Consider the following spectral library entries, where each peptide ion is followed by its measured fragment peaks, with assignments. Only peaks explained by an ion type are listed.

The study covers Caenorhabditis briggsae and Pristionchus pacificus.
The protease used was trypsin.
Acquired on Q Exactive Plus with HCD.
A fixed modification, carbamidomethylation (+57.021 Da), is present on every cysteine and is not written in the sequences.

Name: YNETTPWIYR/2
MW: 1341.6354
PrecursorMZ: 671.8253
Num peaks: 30
102.06 43 immonium E
136.08 999 immonium Y
159.09 36 immonium W
175.12 111 y1
216.10 42 internal-NE-CO
226.08 38 internal-NE-H2O
244.09 141 internal-NE
250.12 108 a2
261.09 203 b2-NH3
278.11 507 b2
327.13 48 internal-NET-H2O
338.18 139 y2
345.14 34 internal-NET
367.70 95 y5(2+)
379.16 24 a3
390.13 87 b3-NH3
407.16 153 b3
451.27 67 y3
490.19 24 b4-H2O
491.18 35 b4-NH3
591.24 50 b5-H2O
637.34 38 y4
662.82 26 precursor-H2O(2+)
717.37 27 y5-NH3
734.40 863 y5
835.45 331 y6
936.50 368 y7
1047.52 43 y8-H2O
1065.54 401 y8
1179.59 92 y9
Reliability: 0.99

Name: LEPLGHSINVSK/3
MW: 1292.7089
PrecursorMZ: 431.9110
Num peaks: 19
102.06 158 immonium E
110.07 141 immonium H
129.10 330 y1-H2O
130.09 198 y1-NH3
147.11 392 y1
215.14 999 a2
234.15 148 y2
243.13 466 b2
268.17 62 internal-PLG
351.20 200 y10(3+)
392.72 52 y7(2+)
421.23 179 y8(2+)
447.25 44 y4
477.77 171 y9(2+)
517.30 87 y10-H2O(2+)
526.30 965 y10(2+)
581.81 113 y11-H2O(2+)
647.37 117 y6
841.46 209 y8
Reliability: 0.99